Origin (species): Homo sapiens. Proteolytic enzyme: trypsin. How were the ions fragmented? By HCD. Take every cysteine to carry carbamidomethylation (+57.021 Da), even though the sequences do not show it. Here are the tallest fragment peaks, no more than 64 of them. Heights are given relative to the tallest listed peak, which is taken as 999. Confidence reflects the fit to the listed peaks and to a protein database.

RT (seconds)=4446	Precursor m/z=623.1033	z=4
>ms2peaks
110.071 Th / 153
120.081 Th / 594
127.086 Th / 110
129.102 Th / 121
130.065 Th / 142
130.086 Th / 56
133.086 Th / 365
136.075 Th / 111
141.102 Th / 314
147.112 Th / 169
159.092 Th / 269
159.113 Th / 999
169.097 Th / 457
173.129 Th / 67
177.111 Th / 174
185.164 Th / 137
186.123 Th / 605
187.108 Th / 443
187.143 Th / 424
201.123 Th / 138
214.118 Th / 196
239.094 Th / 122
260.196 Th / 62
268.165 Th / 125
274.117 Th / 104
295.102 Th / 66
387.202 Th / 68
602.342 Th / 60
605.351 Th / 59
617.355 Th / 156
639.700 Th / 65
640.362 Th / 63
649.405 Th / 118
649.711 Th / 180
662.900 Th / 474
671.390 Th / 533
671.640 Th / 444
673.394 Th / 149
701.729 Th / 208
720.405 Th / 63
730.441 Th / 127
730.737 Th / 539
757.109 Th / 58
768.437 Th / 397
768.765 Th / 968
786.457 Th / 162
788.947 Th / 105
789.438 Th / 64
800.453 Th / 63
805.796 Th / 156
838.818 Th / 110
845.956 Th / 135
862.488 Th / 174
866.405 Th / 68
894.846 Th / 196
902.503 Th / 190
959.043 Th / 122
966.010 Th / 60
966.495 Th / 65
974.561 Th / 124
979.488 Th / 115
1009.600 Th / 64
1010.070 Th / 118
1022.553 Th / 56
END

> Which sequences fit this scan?
SVISWLLNHDPAKRPTATELLK - almost certain, 99%

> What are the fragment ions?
[(110.071, "imm. H"), (129.102, "y1-18"), (130.086, "y1-17"), (147.112, "y1"), (159.092, "imm. W"), (159.113, "a2"), (169.097, "b2-18"), (173.129, "internal IS-28"), (187.108, "b2"), (187.143, "y3^2"), (201.123, "internal IS"), (260.196, "y2"), (274.117, "internal SW"), (387.202, "internal ISW"), (639.700, "y17^3"), (662.900, "y12^2"), (701.729, "y18^3"), (720.405, "y13^2"), (730.737, "y19^3"), (768.437, "y20^3"), (768.765, "y20^3 isotope"), (788.947, "y14^2"), (845.956, "y15^2"), (902.503, "y16^2"), (959.043, "y17^2")]